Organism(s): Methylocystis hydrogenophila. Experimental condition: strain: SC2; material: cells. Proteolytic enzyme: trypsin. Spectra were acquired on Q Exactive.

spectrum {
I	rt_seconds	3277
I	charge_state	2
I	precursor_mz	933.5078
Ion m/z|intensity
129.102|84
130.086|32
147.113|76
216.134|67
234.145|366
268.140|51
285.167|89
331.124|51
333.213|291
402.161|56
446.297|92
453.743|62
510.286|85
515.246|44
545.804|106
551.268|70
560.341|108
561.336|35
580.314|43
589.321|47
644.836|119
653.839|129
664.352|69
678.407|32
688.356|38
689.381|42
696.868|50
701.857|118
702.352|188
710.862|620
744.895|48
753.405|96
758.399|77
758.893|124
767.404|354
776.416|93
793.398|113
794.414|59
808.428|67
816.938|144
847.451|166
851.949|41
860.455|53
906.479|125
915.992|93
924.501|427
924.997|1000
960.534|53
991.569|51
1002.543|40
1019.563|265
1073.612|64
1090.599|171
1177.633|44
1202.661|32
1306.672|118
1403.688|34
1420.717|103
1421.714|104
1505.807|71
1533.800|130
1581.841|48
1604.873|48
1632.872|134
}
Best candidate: QRHEIELIASENIVSK
Match probability: 0.98
PTMs: none
Molecular formula: C80H136N24O27
Mass error: +0.2 ppm
Observed mass: 1865.001 Da
Residues the ladder does not order: Q1-R2, H3-E4
Peak identities: y1-H2O at 129.102; y1-NH3 at 130.086; y1 at 147.113; y2-H2O at 216.134; y2 at 234.145; b2-NH3 at 268.140; b2 at 285.167; int(SEN) at 331.124; y3 at 333.213; int(ASEN) at 402.161; y4 at 446.297; b8^2+ at 510.286; b9^2+ at 545.804; b4 at 551.268; y5 at 560.341; b10-H2O^2+ at 580.314; b10^2+ at 589.321; b11-H2O^2+ at 644.836; b11^2+ at 653.839; b5 at 664.352; y6 at 689.381; b12-H2O^2+ at 701.857; b12-NH3^2+ at 702.352; b12^2+ at 710.862; y7-H2O at 758.399; b13-NH3^2+ at 758.893; b13^2+ at 767.404; y7 at 776.416; b6 at 793.398; b14-NH3^2+ at 808.428; b14^2+ at 816.938; y8 at 847.451; b15-NH3^2+ at 851.949; b15^2+ at 860.455; b7 at 906.479; precursor-H2O^2+ at 924.501; precursor-NH3^2+ at 924.997; y9 at 960.534; a8 at 991.569; b8-NH3 at 1002.543; b8 at 1019.563; y10 at 1073.612; b9 at 1090.599; b10 at 1177.633; y11 at 1202.661; b11 at 1306.672; b12-NH3 at 1403.688; b12 at 1420.717; b12 isotope at 1421.714; a13 at 1505.807; b13 at 1533.800; y14 at 1581.841; a14 at 1604.873; b14 at 1632.872